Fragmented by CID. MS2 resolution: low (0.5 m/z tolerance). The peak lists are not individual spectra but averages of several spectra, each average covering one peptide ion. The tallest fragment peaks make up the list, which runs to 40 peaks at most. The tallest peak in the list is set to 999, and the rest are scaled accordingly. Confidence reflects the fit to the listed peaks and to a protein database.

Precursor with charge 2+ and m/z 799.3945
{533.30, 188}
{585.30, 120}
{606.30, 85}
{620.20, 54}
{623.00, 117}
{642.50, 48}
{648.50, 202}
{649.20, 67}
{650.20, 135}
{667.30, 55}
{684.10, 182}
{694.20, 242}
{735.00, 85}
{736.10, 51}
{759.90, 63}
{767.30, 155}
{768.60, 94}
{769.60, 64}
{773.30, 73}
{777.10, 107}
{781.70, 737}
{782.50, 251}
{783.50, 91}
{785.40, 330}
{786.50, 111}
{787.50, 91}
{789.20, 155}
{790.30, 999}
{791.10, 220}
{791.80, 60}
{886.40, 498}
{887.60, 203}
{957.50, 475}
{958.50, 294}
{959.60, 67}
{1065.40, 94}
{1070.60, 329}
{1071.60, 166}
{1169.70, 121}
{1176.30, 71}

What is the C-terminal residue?
R = arginine.

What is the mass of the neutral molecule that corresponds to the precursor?
By the relation M = (m/z − 1.00728) × 2, M is 1596.774 Da.

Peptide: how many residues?
14 residues.

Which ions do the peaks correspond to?
533.30  y4
585.30  y10^2
648.50  b12^2 or y5
735.00  y13^2
767.30  y6-H2O
785.40  y6
786.50  y6 iso1
790.30  parent-H2O^2
886.40  y7
887.60  y7 iso1
957.50  y8
958.50  y8 iso1
1070.60  y9
1071.60  y9 iso1
1169.70  y10

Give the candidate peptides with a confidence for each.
{"EIGEVLATHDETQR": "near certain, 99%"}

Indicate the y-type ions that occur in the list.
y4, y6, y7, y8, y9, y10 and y13.

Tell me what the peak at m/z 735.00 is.
Ion: y13^2. m/z: 735.00. Corresponds to the last 13 residues (IGEVLATHDETQR), charge 2+.

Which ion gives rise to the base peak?
The peak at m/z 790.30 is the ion parent-H2O^2, which here means the whole peptide after loss of water.